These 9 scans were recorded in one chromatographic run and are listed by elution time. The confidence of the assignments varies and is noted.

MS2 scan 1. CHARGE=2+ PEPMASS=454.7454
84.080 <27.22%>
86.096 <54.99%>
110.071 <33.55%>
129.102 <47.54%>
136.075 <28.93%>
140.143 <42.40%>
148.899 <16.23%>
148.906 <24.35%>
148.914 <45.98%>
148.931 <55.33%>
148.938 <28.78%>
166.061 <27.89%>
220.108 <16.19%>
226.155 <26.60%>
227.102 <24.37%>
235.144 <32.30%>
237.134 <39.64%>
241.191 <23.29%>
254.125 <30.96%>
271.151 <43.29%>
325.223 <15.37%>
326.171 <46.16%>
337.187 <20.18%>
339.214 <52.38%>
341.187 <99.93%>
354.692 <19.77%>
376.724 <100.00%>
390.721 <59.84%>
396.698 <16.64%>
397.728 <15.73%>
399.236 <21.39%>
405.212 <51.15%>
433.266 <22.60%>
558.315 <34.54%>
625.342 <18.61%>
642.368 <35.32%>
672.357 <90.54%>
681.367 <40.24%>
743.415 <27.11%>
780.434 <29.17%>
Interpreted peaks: 558.315 y4 | 672.357 y5 | 405.212 y6++ | 237.134 b2 | 271.151 y4-NH3++ | 396.698 y6-NH3++ | 110.071 imm H
Best candidate: VHNHVFR (0.90)
Precursor error: -1.6 ppm
Bonds covered: 3 of 6
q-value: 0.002
Specificity: one end was not made by the enzyme
Order taken from the database: H4-R7

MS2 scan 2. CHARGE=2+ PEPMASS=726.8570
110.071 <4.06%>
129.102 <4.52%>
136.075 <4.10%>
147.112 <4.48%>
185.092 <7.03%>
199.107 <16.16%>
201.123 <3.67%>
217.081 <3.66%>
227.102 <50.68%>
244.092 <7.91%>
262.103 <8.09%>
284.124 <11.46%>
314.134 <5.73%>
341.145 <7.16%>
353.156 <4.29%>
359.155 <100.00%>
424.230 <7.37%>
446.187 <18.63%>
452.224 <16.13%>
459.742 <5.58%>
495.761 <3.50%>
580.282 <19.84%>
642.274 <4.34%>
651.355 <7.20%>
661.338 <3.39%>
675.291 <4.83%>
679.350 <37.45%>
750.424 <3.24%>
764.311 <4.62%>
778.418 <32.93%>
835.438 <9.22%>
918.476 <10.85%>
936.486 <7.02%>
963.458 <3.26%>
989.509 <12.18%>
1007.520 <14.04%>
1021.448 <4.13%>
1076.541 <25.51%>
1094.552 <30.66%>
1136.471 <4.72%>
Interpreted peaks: 262.103 y3 | 359.155 y4 | 446.187 y5 | 675.291 y8 | 353.156 b4 | 452.224 b5 | 580.282 b6 | 679.350 b7 | 778.418 b8 | 835.438 b9 | 936.486 b10 | 1007.520 b11 | 1094.552 b12 | 244.092 y3-H2O | 341.145 y4-H2O | 661.338 b7-H2O | 918.476 b10-H2O | 459.742 b10-H2O++ | 989.509 b11-H2O | 1076.541 b12-H2O | 424.230 a5 | 651.355 a7 | 750.424 a8 | 185.092 int SP | 199.107 int PE-CO | 227.102 int PE | 284.124 int PEG | 314.134 int SPE | 110.071 imm H
Best candidate: AGSHVQVVGTASPEGG (0.99)
Precursor error: -0.7 ppm
Bonds covered: 10 of 15
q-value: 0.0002
Specificity: one end was not made by the enzyme
Order taken from the database: A1-H4, E14-G16

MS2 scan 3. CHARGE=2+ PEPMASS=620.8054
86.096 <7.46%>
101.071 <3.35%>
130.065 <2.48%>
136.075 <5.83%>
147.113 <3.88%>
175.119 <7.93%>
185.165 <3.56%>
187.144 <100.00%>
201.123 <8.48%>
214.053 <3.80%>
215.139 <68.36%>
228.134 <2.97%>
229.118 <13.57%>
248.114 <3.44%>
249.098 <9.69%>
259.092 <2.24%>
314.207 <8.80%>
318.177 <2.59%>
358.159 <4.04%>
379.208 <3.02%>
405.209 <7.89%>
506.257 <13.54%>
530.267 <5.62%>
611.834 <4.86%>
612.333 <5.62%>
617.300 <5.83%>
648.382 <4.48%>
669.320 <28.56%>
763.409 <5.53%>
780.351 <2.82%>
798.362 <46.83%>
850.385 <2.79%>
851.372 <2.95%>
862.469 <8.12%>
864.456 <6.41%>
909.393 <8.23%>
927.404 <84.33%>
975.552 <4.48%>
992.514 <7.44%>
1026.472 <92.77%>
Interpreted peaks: 175.119 y1 | 318.177 y2 | 405.209 y3 | 506.257 y4 | 669.320 y5 | 798.362 y6 | 927.404 y7 | 1026.472 y8 | 215.139 b2 | 314.207 b3 | 780.351 y6-H2O | 909.393 y7-H2O | 187.144 a2 | 201.123 int VE-CO | 229.118 int VE | 259.092 int EE | 358.159 int VEE | 86.096 imm L/I | 136.075 imm Y
Best candidate: TLVEEYTSE[Methyl]R (0.90)
Precursor error: -1.7 ppm
Bonds covered: 8 of 9
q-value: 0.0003
Order taken from the database: T1-L2

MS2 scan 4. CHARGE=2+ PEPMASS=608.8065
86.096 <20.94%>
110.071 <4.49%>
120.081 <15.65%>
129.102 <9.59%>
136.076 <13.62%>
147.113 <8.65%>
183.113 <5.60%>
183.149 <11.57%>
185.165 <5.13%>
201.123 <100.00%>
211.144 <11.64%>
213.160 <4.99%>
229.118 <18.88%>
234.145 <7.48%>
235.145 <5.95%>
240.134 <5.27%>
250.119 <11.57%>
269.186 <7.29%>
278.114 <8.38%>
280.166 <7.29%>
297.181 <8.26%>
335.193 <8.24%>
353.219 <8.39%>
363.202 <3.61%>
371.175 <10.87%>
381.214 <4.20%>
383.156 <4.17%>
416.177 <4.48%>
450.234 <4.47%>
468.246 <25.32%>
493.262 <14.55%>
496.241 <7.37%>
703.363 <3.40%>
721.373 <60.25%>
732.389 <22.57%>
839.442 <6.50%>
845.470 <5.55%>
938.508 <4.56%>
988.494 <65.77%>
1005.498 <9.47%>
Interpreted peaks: 147.113 y1 | 234.145 y2 | 335.193 y3 | 493.262 y5 | 721.373 y7 | 988.494 y10 | 229.118 b2 | 383.156 b4 | 496.241 b5 | 129.102 y1-H2O | 703.363 y7-H2O | 201.123 a2 | 468.246 a5 | 381.214 int ID[Dehydrated]GI | 86.096 imm L/I
Best candidate: DID[Dehydrated]GIIDSATSK (0.85)
Precursor error: +0.1 ppm
Bonds covered: 7 of 11
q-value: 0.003
Order taken from the database: D1-I2, D3-G4, I6-D7, S8-A9

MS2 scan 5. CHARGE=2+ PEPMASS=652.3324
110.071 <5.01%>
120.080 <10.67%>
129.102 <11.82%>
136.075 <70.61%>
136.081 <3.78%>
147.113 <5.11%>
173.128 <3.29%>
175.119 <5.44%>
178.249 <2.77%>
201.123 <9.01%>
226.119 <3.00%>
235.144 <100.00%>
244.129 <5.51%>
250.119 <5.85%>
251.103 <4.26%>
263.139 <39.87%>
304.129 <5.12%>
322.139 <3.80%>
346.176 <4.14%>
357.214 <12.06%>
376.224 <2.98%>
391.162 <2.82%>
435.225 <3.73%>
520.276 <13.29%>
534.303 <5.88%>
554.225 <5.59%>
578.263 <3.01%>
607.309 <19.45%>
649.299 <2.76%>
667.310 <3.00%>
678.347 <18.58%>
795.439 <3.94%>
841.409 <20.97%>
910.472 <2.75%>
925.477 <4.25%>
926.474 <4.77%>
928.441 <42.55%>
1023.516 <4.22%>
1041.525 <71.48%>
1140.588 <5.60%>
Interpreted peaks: 147.113 y1 | 244.129 y2 | 357.214 y3 | 520.276 y4 | 607.309 y5 | 678.347 y6 | 841.409 y7 | 928.441 y8 | 1041.525 y9 | 1140.588 y10 | 263.139 b2 | 376.224 b3 | 129.102 y1-H2O | 226.119 y2-H2O | 1023.516 y9-H2O | 235.144 a2 | 173.128 int LS-CO | 201.123 int LS | 251.103 int SY | 304.129 int SYA-H2O | 322.139 int SYA | 435.225 int LSYA | 136.075 imm Y
Best candidate: YVLSYASYIN[Ammonia-loss]K (0.75)

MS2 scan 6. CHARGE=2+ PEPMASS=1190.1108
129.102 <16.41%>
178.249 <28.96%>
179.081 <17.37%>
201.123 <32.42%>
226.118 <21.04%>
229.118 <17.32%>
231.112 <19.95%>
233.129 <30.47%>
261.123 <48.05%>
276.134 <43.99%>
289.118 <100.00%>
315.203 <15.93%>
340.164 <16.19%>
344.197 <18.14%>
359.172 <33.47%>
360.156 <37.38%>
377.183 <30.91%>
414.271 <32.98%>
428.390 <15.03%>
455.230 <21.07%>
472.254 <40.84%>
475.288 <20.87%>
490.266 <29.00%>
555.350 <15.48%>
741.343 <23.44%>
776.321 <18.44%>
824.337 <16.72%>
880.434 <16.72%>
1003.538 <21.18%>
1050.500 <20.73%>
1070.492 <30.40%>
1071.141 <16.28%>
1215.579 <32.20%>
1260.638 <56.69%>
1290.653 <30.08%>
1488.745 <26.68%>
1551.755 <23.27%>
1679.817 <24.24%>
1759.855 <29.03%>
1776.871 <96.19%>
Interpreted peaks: 475.288 y4 | 1003.538 y9 | 1290.653 y12 | 1551.755 y14 | 1679.817 y15 | 1776.871 y16 | 276.134 b2 | 377.183 b3 | 490.266 b4 | 129.102 y1-H2O | 1759.855 y16-NH3 | 880.434 y16-NH3++ | 359.172 b3-H2O | 360.156 b3-NH3 | 472.254 b4-H2O | 226.118 int PQ
Best candidate: QFTLLPQNFSAENGE[Methyl]LTNTLK (0.35)

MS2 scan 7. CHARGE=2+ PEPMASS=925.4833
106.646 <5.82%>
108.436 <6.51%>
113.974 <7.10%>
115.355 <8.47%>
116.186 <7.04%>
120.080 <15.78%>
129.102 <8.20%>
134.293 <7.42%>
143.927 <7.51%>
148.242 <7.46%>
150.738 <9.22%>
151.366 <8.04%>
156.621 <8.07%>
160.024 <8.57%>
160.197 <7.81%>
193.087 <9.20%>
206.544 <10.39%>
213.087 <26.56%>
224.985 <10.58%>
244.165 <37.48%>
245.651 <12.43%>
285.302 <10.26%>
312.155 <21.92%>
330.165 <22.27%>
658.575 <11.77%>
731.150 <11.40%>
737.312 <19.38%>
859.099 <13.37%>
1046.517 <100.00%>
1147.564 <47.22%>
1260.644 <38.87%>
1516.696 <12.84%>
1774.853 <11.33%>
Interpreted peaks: 737.312 y6 | 1046.517 y9 | 1147.564 y10 | 1260.644 y11 | 330.165 b3 | 129.102 y1-H2O | 213.087 b2-H2O | 312.155 b3-H2O | 120.080 imm F
Best candidate: ETVFILTPVLSDEQMK (0.90)
Precursor error: -1.2 ppm
Bonds covered: 5 of 15
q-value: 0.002
Protein: Small ribosomal subunit protein bS6 (rpsF, A0A0H5BL28)
Specificity: one end was not made by the enzyme
Order taken from the database: E1-V3, F4-I5, P8-L10, S11-K16

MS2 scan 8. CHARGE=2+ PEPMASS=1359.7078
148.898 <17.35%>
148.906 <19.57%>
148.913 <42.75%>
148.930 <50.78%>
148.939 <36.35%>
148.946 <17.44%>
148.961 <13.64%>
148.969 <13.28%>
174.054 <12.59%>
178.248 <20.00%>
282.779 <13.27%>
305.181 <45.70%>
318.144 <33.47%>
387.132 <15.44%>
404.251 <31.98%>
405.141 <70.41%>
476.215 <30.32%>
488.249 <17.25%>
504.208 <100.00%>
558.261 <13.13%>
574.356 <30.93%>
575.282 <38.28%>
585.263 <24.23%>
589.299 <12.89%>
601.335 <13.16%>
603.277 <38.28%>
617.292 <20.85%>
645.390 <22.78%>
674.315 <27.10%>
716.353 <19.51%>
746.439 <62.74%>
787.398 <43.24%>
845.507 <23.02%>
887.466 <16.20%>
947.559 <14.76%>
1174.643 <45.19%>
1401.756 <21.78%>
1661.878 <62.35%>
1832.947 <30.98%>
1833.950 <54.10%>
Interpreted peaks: 305.181 y3 | 404.251 y4 | 574.356 y6 | 645.390 y7 | 746.439 y8 | 845.507 y9 | 1174.643 y12 | 1401.756 y14 | 1661.878 y16 | 1832.947 y18 | 504.208 b4 | 603.277 b5 | 716.353 b6 | 787.398 b7 | 585.263 b5-H2O | 476.215 a4 | 575.282 a5 | 318.144 int W[Dioxidation]V | 387.132 int GEW[Dioxidation]-H2O | 405.141 int GEW[Dioxidation] | 488.249 int PYNL | 1833.950 y18 iso1
Best candidate: VGEW[Dioxidation]VIAVGNPYNLNNTVTAGIVSAK (0.85)
Precursor error: -0.5 ppm
Bonds covered: 14 of 25
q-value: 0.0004
Order taken from the database: V1-W4, G9-N10, P11-Y12, N13-L14, N15-T17, G21-I22, S24-K26

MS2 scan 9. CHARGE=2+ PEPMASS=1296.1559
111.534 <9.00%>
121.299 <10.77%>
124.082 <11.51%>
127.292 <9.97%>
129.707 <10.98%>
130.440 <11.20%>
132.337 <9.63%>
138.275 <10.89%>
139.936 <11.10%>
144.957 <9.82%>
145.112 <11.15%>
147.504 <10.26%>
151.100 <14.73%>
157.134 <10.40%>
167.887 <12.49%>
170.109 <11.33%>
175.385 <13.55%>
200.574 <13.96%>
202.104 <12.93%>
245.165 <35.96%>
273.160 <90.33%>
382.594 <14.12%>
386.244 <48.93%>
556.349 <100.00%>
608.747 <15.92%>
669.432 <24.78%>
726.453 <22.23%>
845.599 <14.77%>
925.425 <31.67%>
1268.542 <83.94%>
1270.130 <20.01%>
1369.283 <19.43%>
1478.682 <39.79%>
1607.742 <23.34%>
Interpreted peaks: 925.425 y8 | 1268.542 y11 | 1478.682 y13 | 273.160 b2 | 386.244 b3 | 556.349 b5 | 669.432 b6 | 726.453 b7 | 245.165 a2
Best candidate: [Delta:H(2)C(2)]-VFILGIGSTAGAPIPMDDGSYLQDK (0.40)

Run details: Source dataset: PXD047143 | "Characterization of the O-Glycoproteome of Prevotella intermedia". The sample is from Prevotella intermedia ATCC 25611 = DSM 20706. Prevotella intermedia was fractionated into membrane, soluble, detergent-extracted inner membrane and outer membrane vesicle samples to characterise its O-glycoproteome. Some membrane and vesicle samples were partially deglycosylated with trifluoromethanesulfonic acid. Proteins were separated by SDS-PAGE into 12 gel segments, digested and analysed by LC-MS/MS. Proteins were digested with trypsin. What were the spectra measured on? Orbitrap Fusion Lumos.